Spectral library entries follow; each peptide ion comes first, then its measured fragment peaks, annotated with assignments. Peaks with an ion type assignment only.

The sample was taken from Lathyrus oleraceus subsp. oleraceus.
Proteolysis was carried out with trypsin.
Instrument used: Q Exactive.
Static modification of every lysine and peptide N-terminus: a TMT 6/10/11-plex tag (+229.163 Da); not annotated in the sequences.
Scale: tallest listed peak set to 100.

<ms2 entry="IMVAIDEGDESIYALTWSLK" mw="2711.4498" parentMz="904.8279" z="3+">
<MZ>136.0757 159.0917 173.0556 199.0714 201.1233 207.1129 215.1389 217.0818 229.1184 230.1701 235.1077 245.0767 284.0879 302.0987 315.2594 343.2541 376.2755 417.1255 474.2946 489.3596 545.3682 573.3638 576.3921 616.4033 644.3999 757.4839 762.4702 845.5054 863.5166 872.5132 976.6024 1001.5552 1047.6383 1058.5767 1173.6030 1302.6384 1371.6749</MZ>
<y>22 9 4 7 5 5 4 7 5 52 8 24 9 16 11 24 65 9 29 36 5 52 59 4 100 87 38 4 38 73 10 31 10 21 11 7 24</y>
<assignment>"imm Y" "imm W" "int. GD" "int. ES-H2O" "int. SI" "int. YA-CO" "int. LT" "int. ES" "int. ID" "tag ion" "int. YA" "int. DE" "int. DEG-H2O" "int. DEG" "a1" "b1" "y1" "int. DEGD" "b2" "y2" "a3" "b3" "y3" "a4" "b4" "b5" "y4" "y5-H2O" "y5" "b6" "y6" "b7" "y7" "b8" "b9" "b10" "b11-H2O"</assignment>
</ms2>
Estimated probability: 0.99

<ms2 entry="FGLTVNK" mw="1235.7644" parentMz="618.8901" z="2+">
<MZ>120.0808 230.1701 254.1492 272.1601 349.2434 376.2755 377.2384 406.2640 434.2594 473.2904 490.3189 519.3491 547.3438 589.3867 630.3810 648.3912 690.4353 719.4648 729.4468 747.4626 803.5200 860.5424 1236.7705</MZ>
<y>2 100 2 2 15 19 16 2 24 3 26 14 24 12 7 25 16 5 3 5 2 13 53</y>
<assignment>"imm F" "tag ion" "int. GLT-H2O" "int. GLT" "a1" "y1" "b1" "a2" "b2" "y2-NH3" "y2" "a3" "b3" "y3" "b4-H2O" "b4" "y4" "a5" "b5-H2O" "b5" "y5" "y6" "precursor"</assignment>
</ms2>
Estimated probability: 0.99

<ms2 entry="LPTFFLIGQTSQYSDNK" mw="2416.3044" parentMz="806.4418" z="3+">
<MZ>120.0810 136.0757 171.1130 199.1808 216.0980 227.1756 230.1703 269.1242 287.1355 315.2595 328.1653 343.2542 346.1759 376.2756 490.3190 493.2454 513.3602 541.3544 605.3428 660.4288 688.4230 692.3773 835.4919 855.4426 920.5786 948.5764 966.4747 1061.6644 1070.5334 1118.6830</MZ>
<y>46 7 4 3 5 4 100 3 4 13 4 39 3 24 34 4 4 10 10 10 53 27 79 16 4 46 4 4 4 4</y>
<assignment>"imm F" "imm Y" "int. IG" "int. LI-CO" "int. SQ" "int. LI" "tag ion" "int. GQT-H2O" "int. GQT" "a1" "int. PTF-H2O" "b1" "int. PTF" "y1" "y2" "int. PTFF" "a3" "b3" "y3" "a4" "b4" "y4" "b5" "y5" "a6" "b6" "y6-NH3" "b7" "y7" "b8"</assignment>
</ms2>
Estimated probability: 0.99

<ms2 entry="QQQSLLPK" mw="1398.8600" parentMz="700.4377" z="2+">
<MZ>230.1701 326.1455 330.2335 344.1562 358.2286 376.2755 458.2916 473.3283 486.2858 586.3499 586.4121 614.3461 683.3632 691.9255 786.4652 786.5292 797.4355 814.4596 899.5527 927.5447 1399.8668</MZ>
<y>70 4 20 3 33 20 7 100 16 6 11 20 4 4 15 8 7 41 10 19 31</y>
<assignment>"tag ion" "int. QQS-H2O" "a1" "int. QQS" "b1" "y1" "a2" "y2" "b2" "a3" "y3" "b3" "b4-H2O" "precursor-NH3^2" "a5" "y5" "b5-NH3" "b5" "a6" "b6" "precursor"</assignment>
</ms2>
Estimated probability: 0.99

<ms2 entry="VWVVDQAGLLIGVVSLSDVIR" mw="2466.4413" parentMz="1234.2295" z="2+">
<MZ>159.0915 175.1191 185.1654 213.1603 230.1702 258.1601 271.1771 286.1555 301.2440 329.2384 387.2715 487.3238 515.3178 586.3933 614.3862 713.4589 789.4497 828.4815 1044.6047 1084.5975 1440.8761 1639.9875</MZ>
<y>4 17 4 5 95 8 9 5 57 97 37 16 100 16 41 15 8 39 10 12 16 18</y>
<assignment>"imm W" "y1" "int. VI-CO" "int. VI" "tag ion" "int. WV-CO" "y2-NH3" "int. WV" "a1" "b1" "y3" "a2" "b2" "a3" "b3" "b4" "y7" "b5" "y10" "b8" "y14" "y16"</assignment>
</ms2>
Estimated probability: 0.99

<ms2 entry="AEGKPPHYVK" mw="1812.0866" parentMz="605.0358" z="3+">
<MZ>110.0714 230.1702 273.2126 301.2073 376.2758 388.2363 422.7685 430.2507 471.2973 475.3434 485.2913 487.2710 588.3502 638.4028 669.8857 775.4656 969.5738</MZ>
<y>10 100 8 7 24 7 12 11 5 19 10 5 14 28 8 11 36</y>
<assignment>"imm H" "tag ion" "a1" "b1" "y1" "y4^2" "b4^2" "b2" "b5^2" "y2" "y6^2" "b3" "b7^2" "y3" "b8^2" "y4" "y6"</assignment>
</ms2>
Estimated probability: 0.99